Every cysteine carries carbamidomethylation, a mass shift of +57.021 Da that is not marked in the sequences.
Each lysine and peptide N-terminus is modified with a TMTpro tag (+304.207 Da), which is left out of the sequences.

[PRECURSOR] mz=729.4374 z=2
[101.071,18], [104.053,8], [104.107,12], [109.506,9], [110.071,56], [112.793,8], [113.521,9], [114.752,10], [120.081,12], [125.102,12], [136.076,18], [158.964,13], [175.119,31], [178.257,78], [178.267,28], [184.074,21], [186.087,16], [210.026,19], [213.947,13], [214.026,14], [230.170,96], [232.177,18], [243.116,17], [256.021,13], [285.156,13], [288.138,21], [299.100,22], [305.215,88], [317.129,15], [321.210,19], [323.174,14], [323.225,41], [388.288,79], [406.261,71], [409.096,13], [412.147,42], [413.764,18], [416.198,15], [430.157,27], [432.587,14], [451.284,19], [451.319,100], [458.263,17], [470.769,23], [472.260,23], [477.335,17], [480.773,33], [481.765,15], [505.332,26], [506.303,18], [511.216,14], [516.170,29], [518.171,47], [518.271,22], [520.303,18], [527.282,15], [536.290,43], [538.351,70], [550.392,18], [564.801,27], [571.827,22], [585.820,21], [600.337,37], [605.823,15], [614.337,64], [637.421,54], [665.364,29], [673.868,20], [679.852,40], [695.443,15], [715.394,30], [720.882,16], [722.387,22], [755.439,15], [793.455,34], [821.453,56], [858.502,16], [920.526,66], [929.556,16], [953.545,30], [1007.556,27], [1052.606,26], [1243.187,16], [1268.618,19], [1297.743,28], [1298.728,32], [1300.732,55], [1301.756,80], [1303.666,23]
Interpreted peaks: 305.22 (cleaved tag), 317.13 (int(VCG)), 406.26 (b1), 416.20 (int(VCGV)), 451.32 (y1), 477.34 (a2), 505.33 (b2), 538.35 (y2), 637.42 (y3), 665.36 (b3), 722.39 (b4), 793.46 (a5), 821.45 (b5), 920.53 (b6), 953.55 (y6), 1007.56 (b7), 1052.61 (y7)
Proposed sequence: TVCGVVSK (prob. 99%)
Elemental formula: C51[13C]14H114N12[15N]4O18S; Precursor mass error: +2.3 ppm; Explained intensity: 29%; Cleavages seen: 7 of 7; Source protein: Hexokinase-1 (Hk1, P17710); Location: 877-884; Protein's organism: Mus musculus

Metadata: This sample is of Mus musculus origin. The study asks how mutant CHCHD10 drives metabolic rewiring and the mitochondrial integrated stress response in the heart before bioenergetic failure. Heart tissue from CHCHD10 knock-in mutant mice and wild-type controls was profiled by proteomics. Digest: trypsin. The peptide ions were fragmented by HCD; the mass spectrometer was Orbitrap Fusion Lumos.